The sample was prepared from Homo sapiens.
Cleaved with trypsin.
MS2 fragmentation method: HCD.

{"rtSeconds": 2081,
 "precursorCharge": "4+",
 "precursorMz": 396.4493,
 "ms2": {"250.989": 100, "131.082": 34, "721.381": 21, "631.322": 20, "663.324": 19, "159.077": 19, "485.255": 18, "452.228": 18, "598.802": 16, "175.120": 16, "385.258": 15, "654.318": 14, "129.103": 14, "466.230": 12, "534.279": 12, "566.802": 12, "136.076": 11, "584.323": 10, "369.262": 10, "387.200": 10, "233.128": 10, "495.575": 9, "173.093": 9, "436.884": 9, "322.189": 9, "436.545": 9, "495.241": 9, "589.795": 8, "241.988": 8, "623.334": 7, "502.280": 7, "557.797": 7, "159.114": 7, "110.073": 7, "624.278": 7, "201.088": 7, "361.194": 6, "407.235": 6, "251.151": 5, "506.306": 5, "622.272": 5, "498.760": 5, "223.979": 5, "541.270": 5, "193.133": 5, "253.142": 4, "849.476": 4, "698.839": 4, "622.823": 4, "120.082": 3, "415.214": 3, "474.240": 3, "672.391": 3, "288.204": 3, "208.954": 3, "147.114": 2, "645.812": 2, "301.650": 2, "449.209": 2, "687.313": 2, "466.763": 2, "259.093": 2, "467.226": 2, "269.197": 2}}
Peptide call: VSAEEAM(+15.99)KHVYFR - almost certain
PTMs: oxidation on M7
Theoretical neutral mass: 1581.7610 Da
Mass error: +4.5 ppm
Share of listed intensity explained: 42%
Cleavages seen: 12 of 12
Organism: Homo sapiens
Order taken from the database: none
Fragment matches:
110.073 → immonium H
120.082 → immonium F
136.076 → immonium Y
159.114 → a2
175.120 → y1
322.189 → y2
361.194 → y5++
466.230 → y11+++
466.763 → y7-CH4SO++
485.255 → y3
495.241 → y12+++
495.575 → y12+++ 13C
498.760 → y7++
502.280 → y8-CH4SO++
534.279 → y8++
566.802 → y9-CH4SO++
584.323 → y4
589.795 → y9-H2O++
598.802 → y9++
631.322 → y10-CH4SO++
654.318 → y10-H2O++
663.324 → y10++
698.839 → y11++
721.381 → y5
849.476 → y6